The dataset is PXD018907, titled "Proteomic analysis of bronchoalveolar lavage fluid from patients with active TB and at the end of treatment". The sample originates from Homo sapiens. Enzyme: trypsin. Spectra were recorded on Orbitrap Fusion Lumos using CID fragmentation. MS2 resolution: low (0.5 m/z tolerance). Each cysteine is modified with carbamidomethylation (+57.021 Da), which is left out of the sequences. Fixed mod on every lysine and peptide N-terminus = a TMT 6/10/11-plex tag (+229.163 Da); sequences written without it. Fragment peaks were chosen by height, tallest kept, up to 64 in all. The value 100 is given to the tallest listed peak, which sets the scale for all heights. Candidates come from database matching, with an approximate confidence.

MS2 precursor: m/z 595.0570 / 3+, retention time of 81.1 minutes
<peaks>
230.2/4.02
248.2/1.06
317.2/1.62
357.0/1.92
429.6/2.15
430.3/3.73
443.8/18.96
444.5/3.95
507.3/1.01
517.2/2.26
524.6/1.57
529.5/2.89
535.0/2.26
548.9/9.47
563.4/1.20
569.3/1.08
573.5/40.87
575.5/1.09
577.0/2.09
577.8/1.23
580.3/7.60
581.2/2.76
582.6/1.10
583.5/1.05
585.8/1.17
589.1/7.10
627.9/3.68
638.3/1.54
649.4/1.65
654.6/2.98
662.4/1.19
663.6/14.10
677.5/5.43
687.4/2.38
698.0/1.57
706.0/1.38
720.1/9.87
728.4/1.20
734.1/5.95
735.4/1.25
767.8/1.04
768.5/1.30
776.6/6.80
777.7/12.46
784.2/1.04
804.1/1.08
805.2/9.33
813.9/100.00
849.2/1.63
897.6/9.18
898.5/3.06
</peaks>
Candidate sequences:
1. SLVKPITQLLGR - secure, 99%
Theoretical neutral mass: 1782.1497 Da
Precursor mass error: -0.3 ppm
Share of listed intensity explained: 35%
Bonds covered: 9 of 11
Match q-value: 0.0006
Protein: Integrin alpha-M (ITGAM, P11215)
Protein's organism: Homo sapiens
Precursor neutral mass: 1782.149 Da
Order taken from the database: P5-I6, T7-Q8
Assignments:
687.4	y6
897.6	y8
627.9	y9++
677.5	y10++
734.1	y11++
430.3	b2
529.5	b3
443.8	b4++
548.9	b6++
663.6	b8++
720.1	b9++
776.6	b10++
805.2	b11++
654.6	b8-H2O++
589.1	parent-H2O+++
898.5	y8 M+1